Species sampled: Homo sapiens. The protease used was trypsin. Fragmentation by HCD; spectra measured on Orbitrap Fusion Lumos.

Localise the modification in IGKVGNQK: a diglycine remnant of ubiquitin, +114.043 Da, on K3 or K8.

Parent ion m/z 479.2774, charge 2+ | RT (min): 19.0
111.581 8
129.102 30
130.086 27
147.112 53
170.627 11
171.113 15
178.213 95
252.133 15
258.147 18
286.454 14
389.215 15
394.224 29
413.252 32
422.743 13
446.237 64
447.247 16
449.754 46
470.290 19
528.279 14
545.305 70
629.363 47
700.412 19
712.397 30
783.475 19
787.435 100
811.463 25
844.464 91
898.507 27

The peptide is IGK(gg)VGNQK; the site is K3. Judged by y1 at 147.112, y4 at 446.237 and y5 at 545.305, the fit is to K3 and not to K8.

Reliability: 0.99
Matched peaks: 147.112 (y1), 389.215 (y3), 446.237 (y4), 545.305 (y5), 787.435 (y6), 394.224 (y6++), 844.464 (y7), 171.113 (b2), 413.252 (b3), 129.102 (y1-H2O), 130.086 (y1-NH3), 258.147 (y2-NH3), 528.279 (y5-NH3)